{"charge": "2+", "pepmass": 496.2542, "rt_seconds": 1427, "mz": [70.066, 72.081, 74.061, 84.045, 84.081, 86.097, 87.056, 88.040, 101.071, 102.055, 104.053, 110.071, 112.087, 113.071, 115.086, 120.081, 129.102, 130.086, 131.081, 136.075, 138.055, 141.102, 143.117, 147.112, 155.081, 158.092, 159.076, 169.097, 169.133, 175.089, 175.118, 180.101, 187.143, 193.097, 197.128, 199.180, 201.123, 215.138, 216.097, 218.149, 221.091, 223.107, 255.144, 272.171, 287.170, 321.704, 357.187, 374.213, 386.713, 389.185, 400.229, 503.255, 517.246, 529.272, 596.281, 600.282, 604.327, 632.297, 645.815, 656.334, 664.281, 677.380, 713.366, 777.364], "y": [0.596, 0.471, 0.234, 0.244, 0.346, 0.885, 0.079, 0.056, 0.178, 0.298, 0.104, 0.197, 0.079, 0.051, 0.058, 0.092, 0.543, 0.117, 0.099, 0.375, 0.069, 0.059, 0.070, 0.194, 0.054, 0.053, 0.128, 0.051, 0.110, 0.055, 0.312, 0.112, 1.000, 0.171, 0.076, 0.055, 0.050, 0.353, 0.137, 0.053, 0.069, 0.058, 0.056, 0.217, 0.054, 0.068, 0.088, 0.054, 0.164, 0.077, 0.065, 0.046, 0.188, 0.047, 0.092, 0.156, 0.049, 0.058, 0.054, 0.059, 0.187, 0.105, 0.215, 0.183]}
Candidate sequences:
- TLLM(ox)NNNR (very strong)
Formula: C39H70N14O14S
Monoisotopic mass: 990.4917 Da
Precursor error: +2.2 ppm
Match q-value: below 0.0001
From protein: Small nuclear ribonucleoprotein polypeptide A' (SNRPA1, A0A671UBW3)
Residues: 68-75
Neutral mass: 990.494 Da
Residues whose order the peaks leave open: T1-L2
Interpreted peaks:
* 175.118 = y1
* 517.246 = y4
* 664.281 = y5
* 777.364 = y6
* 389.185 = y6(2+)
* 215.138 = b2
* 158.092 = y1-17
* 600.282 = y5-64
* 713.366 = y6-64
* 357.187 = y6-64(2+)
* 197.128 = b2-18
* 74.061 = a1
* 187.143 = a2
* 86.097 = Imm-L/I
* 87.056 = Imm-N
* 104.053 = Imm-M
* 112.087 = Imm-R-17

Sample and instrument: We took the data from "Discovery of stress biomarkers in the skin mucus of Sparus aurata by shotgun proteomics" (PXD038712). Species of origin: Sparus aurata. Conditions of this sample: material: skin mucus; treatment: hypoxia. Protein digestion was performed with trypsin. The instrument in this experiment was Q Exactive.